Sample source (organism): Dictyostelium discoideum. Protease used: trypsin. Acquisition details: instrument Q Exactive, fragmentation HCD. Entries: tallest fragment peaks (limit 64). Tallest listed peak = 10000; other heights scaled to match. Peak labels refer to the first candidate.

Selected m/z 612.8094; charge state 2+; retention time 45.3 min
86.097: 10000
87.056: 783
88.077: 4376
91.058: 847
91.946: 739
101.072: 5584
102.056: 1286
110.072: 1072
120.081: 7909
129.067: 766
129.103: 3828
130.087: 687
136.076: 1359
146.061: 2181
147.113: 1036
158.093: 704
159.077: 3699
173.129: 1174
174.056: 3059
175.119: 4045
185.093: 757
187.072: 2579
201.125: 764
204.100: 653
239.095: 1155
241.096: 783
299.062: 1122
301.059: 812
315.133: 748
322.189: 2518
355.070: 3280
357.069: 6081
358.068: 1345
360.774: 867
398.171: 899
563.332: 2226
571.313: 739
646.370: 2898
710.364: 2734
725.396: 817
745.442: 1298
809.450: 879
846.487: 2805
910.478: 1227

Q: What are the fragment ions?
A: 175.119 = y1 +R; 563.332 = y5; 710.364 = y6 +M[Oxidation]; 910.478 = y8 +TV; 187.072 = b2 +DA; 315.133 = b3 +Q; 158.093 = y1-17; 646.370 = y6-64; 745.442 = y7-64; 846.487 = y8-64; 398.171 = b4-18; 159.077 = a2; 86.097 = immonium L/I; 101.072 = immonium Q; 120.081 = immonium F

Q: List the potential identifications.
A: DAQTVM[Oxidation]GLFAR (confidence 98%)

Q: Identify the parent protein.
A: VWFA domain-containing protein (DDB_G0289397, Q54HK5), residues 271 to 281.